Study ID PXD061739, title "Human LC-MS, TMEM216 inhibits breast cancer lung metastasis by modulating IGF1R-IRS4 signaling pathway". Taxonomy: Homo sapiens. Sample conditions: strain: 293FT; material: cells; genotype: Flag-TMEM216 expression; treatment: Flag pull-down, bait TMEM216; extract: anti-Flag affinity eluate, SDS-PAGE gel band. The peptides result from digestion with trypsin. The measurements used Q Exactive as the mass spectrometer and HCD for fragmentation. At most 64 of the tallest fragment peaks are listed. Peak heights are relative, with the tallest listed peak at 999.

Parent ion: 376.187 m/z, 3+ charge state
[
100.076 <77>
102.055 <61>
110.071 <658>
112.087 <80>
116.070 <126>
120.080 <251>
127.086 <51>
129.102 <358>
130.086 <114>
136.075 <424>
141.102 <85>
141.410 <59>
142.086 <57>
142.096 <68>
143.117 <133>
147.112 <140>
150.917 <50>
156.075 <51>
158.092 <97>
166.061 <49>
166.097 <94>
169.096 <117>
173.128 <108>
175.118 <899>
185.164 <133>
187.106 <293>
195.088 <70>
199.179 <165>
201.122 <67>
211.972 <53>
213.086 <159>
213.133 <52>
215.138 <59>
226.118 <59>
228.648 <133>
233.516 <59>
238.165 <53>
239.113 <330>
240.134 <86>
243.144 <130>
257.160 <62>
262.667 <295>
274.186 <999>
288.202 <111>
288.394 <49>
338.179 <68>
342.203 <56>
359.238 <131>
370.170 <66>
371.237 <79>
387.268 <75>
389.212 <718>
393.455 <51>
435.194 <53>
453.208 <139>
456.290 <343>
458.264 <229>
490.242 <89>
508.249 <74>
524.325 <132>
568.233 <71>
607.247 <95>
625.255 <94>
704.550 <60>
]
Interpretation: HTVDDGLDVR, high, 99%
Modified residues: none | Calculated monoisotopic mass: 1125.5415 Da | Share of listed intensity explained: 44% | Bonds covered: 8 of 9 | Species: Homo sapiens
Identified fragments: 175.118: y1+, 274.186: y2+, 389.212: y3+, 239.113: b2+, 338.179: b3+, 453.208: b4+, 568.233: b5+, 625.255: b6+, 158.092: y1-NH3+, 257.160: y2-NH3+, 435.194: b4-H2O+, 607.247: b6-H2O+, 173.128: int. TV-CO, 201.122: int. TV, 110.071: H immonium, 112.087: R-NH3 immonium